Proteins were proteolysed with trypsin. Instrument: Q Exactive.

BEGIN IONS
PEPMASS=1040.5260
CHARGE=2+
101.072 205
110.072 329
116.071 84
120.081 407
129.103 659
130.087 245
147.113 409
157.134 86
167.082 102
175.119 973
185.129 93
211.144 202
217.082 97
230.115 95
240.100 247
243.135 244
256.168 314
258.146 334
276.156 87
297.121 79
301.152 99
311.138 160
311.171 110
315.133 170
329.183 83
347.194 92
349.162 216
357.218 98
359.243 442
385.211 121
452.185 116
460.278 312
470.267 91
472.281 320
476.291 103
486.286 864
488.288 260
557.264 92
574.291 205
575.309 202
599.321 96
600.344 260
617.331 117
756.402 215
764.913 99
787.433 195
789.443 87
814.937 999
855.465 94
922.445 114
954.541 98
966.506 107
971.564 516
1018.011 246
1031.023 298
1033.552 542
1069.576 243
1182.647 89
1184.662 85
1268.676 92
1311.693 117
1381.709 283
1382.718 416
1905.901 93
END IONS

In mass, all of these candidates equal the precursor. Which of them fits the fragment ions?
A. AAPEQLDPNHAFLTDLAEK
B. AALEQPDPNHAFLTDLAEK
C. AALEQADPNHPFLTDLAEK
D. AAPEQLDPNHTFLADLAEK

Option C: AALEQADPNHPFLTDLAEK. Looking at matched b and y ions, we get 6 for A, 8 for B, 10 for C and 5 for D.

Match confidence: very high, 99%
Fragment ions: 147.113 = y1; 276.156 = y2; 347.194 = y3; 460.278 = y4; 575.309 = y5; 789.443 = y7; 1033.552 = y9; 1381.709 = y12; 256.168 = b3; 385.211 = b4; 129.103 = y1-H2O; 130.087 = y1-NH3; 258.146 = y2-H2O; 329.183 = y3-H2O; 315.133 = QAD internal; 349.162 = PNH internal; 574.291 = PFLTD internal; 101.072 = Imm-Q; 110.072 = Imm-H; 120.081 = Imm-F; 1382.718 = y12 13C